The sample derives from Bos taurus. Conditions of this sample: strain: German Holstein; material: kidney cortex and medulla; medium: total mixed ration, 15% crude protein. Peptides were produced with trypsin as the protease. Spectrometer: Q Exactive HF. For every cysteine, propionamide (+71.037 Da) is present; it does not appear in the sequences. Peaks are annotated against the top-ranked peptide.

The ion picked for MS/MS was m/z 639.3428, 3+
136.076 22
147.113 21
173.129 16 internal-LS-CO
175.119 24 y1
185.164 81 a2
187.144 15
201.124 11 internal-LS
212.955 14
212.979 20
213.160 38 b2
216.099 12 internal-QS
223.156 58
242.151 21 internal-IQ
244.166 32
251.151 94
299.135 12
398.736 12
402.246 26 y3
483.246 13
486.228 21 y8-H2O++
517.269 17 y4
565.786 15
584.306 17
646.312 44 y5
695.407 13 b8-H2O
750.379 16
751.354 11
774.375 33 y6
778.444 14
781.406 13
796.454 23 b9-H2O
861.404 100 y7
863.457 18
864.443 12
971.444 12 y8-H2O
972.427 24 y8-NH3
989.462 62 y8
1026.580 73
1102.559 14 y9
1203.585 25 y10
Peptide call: VLSGTAALTIQSQEDNLR
Assignment confidence: very high, 99%
PTMs: none
Formula: C80H138N24O30
Calculated monoisotopic mass: 1915.0011 Da
Precursor error: +2.9 ppm
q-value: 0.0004
Protein match: Leukotriene A-4 hydrolase (LTA4H, Q3SZH7)
Organism: Bos taurus
Precursor neutral mass: 1915.007 Da
Residues the ladder does not order: V1-L2, S3-L8, N16-L17